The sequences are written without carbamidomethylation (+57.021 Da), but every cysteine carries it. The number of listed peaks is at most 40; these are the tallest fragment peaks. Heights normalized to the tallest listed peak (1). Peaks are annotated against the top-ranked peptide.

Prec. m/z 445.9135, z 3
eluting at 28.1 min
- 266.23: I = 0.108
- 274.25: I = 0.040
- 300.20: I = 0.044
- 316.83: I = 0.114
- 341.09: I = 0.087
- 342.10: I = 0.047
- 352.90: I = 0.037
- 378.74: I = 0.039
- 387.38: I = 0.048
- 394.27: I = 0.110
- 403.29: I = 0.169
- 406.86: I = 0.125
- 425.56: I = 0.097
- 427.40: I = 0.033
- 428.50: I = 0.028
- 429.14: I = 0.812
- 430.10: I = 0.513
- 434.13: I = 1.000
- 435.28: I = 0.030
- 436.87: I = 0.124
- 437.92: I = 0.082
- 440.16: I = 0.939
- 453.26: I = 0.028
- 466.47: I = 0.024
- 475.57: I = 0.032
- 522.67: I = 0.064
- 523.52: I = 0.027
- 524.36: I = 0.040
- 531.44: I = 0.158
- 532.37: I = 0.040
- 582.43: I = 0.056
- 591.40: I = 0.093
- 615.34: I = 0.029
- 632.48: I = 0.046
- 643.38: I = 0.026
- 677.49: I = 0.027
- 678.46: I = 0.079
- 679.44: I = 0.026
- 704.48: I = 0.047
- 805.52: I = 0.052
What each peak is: p-H2O^3+ (440.16); b7^2+ (403.29); y5 (531.44); y6^2+ (316.83); b7-H2O^2+ (394.27); y5^2+ (266.23); b5 (591.40); b7 (805.52); y3 (387.38); b6 (704.48); y6 (632.48); y5 isotope (532.37); y2 (274.25); b6^2+ (352.90); y4-NH3 (427.40); b9^2+ (475.57)
Rank 1: AKFDELTSGLVR
Conf.: 0.99
Could also be: none close
PTMs: none
Calculated monoisotopic mass: 1334.7194 Da
Intensity explained: 37%
Bonds covered: 5 of 11
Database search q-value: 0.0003
Source protein: Chaperone protein DnaK (dnaK, A0AAC9QTZ0)
Taxon: Eubacterium limosum

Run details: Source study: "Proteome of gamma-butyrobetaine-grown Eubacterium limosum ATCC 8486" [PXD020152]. Organism: Eubacterium limosum. Experimental condition: strain: ATCC 8486; genome: CP019962.1; material: cells; treatment: gamma-butyrobetaine as growth substrate; dose: 50 mM; medium: defined anaerobic low salt medium. The peptides come from proteins digested with trypsin. Instrument = Orbitrap Fusion. MS2 resolution: low (0.5 m/z tolerance).